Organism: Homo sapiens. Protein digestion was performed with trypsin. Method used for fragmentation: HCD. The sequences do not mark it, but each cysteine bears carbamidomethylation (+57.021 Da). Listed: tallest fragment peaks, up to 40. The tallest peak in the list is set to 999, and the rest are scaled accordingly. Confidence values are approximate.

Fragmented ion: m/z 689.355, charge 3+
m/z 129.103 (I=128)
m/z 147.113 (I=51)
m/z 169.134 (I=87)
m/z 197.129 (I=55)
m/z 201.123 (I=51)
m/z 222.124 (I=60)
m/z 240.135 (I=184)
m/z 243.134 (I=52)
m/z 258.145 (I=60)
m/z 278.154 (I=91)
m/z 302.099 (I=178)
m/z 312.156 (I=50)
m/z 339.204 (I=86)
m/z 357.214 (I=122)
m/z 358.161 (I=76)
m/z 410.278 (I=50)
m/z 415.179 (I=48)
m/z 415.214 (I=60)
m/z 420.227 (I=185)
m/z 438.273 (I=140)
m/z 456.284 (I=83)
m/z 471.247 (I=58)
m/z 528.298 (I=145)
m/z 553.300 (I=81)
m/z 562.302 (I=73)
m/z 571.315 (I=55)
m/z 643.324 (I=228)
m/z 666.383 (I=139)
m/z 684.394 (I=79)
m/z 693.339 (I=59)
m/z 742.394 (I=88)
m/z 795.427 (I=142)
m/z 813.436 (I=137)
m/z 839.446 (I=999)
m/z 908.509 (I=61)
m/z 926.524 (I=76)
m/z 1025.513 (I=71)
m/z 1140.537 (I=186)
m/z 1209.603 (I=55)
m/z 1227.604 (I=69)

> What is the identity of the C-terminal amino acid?
K, that is, lysine.

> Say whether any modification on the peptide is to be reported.
Yes. The peptide carries the following: deamidation on N9.

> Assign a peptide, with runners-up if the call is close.
EKVVDIELN[Deamidated]GEPVDLHMK, 99%

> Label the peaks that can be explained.
147.113: y1; 278.154: y2; 415.214: y3; 528.298: y4; 643.324: y5; 742.394: y6; 839.446: y7; 420.227: y7^2; 1025.513: y9; 1140.537: y10; 258.145: b2; 357.214: b3; 456.284: b4; 571.315: b5; 684.394: b6; 813.436: b7; 926.524: b8; 1227.604: b11; 129.103: y1-18; 240.135: b2-18; 339.204: b3-18; 438.273: b4-18; 553.300: b5-18; 666.383: b6-18; 795.427: b7-18; 908.509: b8-18; 1209.603: b11-18; 169.134: PV-28 internal; 197.129: PV internal; 243.134: IE internal; 302.099: N[Deamidated]GE internal; 312.156: PVD internal; 358.161: DIE internal; 471.247: DIEL internal; 562.302: PVDLH internal; 693.339: PVDLHM internal

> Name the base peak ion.
The signal at m/z 839.446 corresponds to y7, namely the last 7 residues (PVDLHMK), charge 1+.

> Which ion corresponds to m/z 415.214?
You are looking at y3 at m/z 415.214, which corresponds to the last 3 residues (HMK), charge 1+.

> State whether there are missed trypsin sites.
Total missed: 1 (after K2).